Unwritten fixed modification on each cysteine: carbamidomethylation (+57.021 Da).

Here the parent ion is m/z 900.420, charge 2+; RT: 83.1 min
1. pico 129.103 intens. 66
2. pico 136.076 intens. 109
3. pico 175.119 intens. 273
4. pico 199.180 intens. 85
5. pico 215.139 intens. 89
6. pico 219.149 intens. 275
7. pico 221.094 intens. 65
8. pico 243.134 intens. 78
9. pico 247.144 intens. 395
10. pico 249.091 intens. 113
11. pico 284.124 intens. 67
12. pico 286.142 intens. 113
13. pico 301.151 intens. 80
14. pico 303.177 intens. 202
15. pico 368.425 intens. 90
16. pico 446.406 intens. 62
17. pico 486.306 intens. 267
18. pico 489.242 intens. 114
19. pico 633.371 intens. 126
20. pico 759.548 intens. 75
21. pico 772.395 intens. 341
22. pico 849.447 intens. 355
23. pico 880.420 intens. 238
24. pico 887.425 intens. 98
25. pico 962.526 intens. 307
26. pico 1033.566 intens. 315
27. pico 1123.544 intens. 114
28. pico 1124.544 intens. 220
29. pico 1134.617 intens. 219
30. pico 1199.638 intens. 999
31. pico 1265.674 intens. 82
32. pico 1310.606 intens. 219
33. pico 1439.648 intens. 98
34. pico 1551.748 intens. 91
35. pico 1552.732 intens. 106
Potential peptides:
1) M(+15.99)TGNDMTALSEFPITR | 99%
Formula: C75H122N20O27S2; Theoretical neutral mass: 1798.8230 Da; Matched intensity: 34%; Bonds covered: 9 of 15; From protein: Glutathione S-transferase, N-terminal domain (Pden_2264, A1B4B2); Taxon: Paracoccus denitrificans; Precursor neutral mass: 1798.825 Da; Residues the ladder does not order: M1-T2, G3-D5, S10-E11, P13-T15
Fragment annotation: y1 at 175.12 | a2 at 221.09 | b2 at 249.09 | y4 at 486.31 | y5 at 633.37 | y7 at 849.45 | y8 at 962.53 | y9 at 1033.57 | y10 at 1134.62 | y11 at 1265.67 | y14 at 1551.75

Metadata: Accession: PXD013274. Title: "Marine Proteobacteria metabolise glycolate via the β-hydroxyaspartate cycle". Material from Paracoccus denitrificans PD1222 was analysed. The sample: strain: PD1222; material: cells; time: mid-exponential phase; extract: SDS lysate, tryptic peptides (SP3). The proteins had been digested by trypsin. Instrument = Q Exactive.